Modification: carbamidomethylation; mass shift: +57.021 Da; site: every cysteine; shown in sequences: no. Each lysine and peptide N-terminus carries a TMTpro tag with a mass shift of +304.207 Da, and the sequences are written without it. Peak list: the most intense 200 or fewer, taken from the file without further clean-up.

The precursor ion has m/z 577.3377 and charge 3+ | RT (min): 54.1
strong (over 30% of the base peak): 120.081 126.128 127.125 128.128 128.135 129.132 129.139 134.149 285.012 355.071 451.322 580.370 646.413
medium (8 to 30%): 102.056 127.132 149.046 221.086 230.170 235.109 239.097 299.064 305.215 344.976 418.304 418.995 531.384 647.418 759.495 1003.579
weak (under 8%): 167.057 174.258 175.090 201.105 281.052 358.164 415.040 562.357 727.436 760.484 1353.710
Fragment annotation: 646.413 b3, 120.081 imm. F, 129.139 reporter ion, 126.128 reporter ion, 129.132 reporter ion, 128.135 reporter ion, 134.149 reporter ion, 127.125 reporter ion, 128.128 reporter ion, 451.322 y1, 580.370 y2, 127.132 reporter ion, 418.304 b1, 102.056 imm. E, 759.495 b4, 647.418 b3 M+1, 1003.579 b6, 531.384 b2, 305.215 tag ion, 562.357 y2-H2O, 727.436 y3, 358.164 int. DLE
Leading candidate: ILDLEDFEK
Confidence: almost certain
Could also be: nothing close
Formula: C67[13C]14H130N12[15N]4O24; Calculated mass: 1728.9795 Da; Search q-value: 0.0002; Residues the ladder does not order: E5-D6

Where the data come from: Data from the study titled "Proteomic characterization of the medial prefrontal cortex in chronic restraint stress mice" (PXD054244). Taxonomy: Mus musculus. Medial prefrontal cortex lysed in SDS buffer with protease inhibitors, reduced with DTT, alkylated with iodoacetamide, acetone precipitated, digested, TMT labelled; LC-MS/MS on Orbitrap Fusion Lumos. Conditions of this sample: material: medial prefrontal cortex. Digestion: trypsin. Spectrometer: Orbitrap Fusion Lumos.